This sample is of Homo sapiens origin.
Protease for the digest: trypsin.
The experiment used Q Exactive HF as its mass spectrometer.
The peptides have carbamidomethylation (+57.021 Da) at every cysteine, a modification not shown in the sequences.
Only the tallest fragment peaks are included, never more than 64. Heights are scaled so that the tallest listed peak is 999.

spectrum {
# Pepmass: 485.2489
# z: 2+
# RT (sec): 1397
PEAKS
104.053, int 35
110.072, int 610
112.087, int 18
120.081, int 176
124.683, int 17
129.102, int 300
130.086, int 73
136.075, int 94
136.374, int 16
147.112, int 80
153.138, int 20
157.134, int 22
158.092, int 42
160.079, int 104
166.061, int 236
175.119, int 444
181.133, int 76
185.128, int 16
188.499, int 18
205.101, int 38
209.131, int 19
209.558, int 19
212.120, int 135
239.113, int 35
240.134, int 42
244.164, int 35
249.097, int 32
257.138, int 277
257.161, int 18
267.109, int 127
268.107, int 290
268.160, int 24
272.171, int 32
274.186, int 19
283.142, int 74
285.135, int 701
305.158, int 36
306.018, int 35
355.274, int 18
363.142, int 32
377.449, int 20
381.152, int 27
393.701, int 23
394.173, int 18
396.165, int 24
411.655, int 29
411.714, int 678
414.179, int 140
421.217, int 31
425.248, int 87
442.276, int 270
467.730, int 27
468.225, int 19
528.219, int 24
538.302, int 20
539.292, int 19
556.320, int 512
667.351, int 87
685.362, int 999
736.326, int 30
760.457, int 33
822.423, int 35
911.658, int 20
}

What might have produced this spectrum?
FHENPAVR
Est. probability: 99%

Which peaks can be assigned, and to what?
ion	m/z
y1	175.119
y2	274.186
y4	442.276
y5	556.320
y6	685.362
y7	822.423
y7^2	411.714
b2	285.135
b3	414.179
b4	528.219
y1-NH3	158.092
y2-NH3	257.161
y4-NH3	425.248
y5-NH3	539.292
y6-H2O	667.351
b3-H2O	396.165
a2	257.138
int. HE-CO	239.113
int. HE-H2O	249.097
int. HE	267.109
int. NPA	283.142
int. HEN-H2O	363.142
int. HEN	381.152
imm. H	110.072
imm. R-NH3	112.087
imm. F	120.081

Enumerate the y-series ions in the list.
y1, y2, y4, y5, y6 and y7.

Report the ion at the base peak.
m/z 685.362 = y6; the last 6 residues (ENPAVR), charge 1+.